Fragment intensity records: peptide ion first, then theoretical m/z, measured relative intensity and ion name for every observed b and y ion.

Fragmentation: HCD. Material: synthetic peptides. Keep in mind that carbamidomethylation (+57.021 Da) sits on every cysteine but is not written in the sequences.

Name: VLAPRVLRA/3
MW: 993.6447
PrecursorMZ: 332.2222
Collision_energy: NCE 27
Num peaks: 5
213.160 3 b2
356.235 25 y6++
391.753 70 y7++
448.295 100 y8++
458.309 2 y4

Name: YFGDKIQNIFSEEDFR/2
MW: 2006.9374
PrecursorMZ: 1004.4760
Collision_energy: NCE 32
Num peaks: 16
175.119 26 y1
311.139 14 b2
322.187 100 y2
566.257 13 y4
611.282 13 b5
724.366 30 b6
782.332 27 y6
820.899 16 y13++
917.420 13 b15++
922.944 12 y15++
929.400 50 y7
1042.484 23 y8
1079.552 14 b9
1156.527 41 y9
1284.585 86 y10
1397.670 50 y11

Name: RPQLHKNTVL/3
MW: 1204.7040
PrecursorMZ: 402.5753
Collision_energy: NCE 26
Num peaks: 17
132.102 77 y1
191.614 2 b3++
231.170 6 y2
254.161 11 b2
316.685 6 b5++
356.211 3 y6++
380.732 16 b6++
382.220 20 b3
437.754 33 b7++
446.261 6 y4
488.278 92 b8++
495.304 18 b4
537.812 100 b9++
574.356 6 y5
632.363 34 b5
711.415 4 y6
760.458 8 b6

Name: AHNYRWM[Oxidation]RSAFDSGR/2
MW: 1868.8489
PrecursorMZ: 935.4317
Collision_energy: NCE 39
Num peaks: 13
175.119 26 y1
209.103 61 b2
232.140 7 y2
319.172 100 y3
323.146 28 b3
434.199 7 y4
486.210 9 b4
642.311 18 b5
652.305 10 y6
739.337 9 y7
776.349 6 b12++
828.390 3 b6
895.438 38 y8

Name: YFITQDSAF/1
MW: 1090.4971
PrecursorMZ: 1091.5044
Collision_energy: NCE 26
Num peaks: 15
166.086 2 y1
237.123 3 y2
311.139 100 b2
324.155 3 y3
424.223 49 b3
439.182 11 y4
525.271 45 b4
567.241 45 y5
653.329 32 b5
668.289 63 y6
768.356 49 b6
781.373 18 y7
855.388 25 b7
926.425 32 b8
928.441 2 y8